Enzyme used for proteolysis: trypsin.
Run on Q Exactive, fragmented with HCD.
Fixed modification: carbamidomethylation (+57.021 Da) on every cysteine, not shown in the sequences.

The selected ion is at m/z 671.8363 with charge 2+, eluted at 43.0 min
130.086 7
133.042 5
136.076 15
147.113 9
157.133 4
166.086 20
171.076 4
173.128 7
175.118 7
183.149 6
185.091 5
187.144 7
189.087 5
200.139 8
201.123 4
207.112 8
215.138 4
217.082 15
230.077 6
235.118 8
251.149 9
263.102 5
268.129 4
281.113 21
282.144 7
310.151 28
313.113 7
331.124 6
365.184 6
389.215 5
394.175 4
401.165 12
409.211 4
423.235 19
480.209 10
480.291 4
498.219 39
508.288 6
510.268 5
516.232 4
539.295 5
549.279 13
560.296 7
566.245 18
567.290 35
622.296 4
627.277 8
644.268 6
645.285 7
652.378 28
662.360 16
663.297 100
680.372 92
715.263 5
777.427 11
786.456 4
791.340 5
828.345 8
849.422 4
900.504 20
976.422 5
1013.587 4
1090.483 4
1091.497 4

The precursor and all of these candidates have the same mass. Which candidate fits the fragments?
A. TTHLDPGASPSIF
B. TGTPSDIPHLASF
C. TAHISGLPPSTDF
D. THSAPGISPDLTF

Candidate C, TAHISGLPPSTDF. Matched ions (b and y): 1 for A, 2 for B, 11 for C and 2 for D.

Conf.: 0.99
Peaks accounted for: 166.086 [y1], 171.076 [internal ST-H2O], 173.128 [internal IS-CO], 185.091 [internal PS], 189.087 [internal ST], 201.123 [internal IS], 217.082 [internal TD], 251.149 [internal HI], 263.102 [y2-H2O], 281.113 [y2], 282.144 [internal PPS], 310.151 [b3], 389.215 [b8 2+], 401.165 [internal PSTD], 423.235 [b4], 498.219 [internal PPSTD], 510.268 [b5], 539.295 [a6], 549.279 [b6-H2O], 566.245 [y5], 567.290 [b6], 645.285 [y6-H2O], 652.378 [a7], 662.360 [b7-H2O], 663.297 [y6], 680.372 [b7], 777.427 [b8]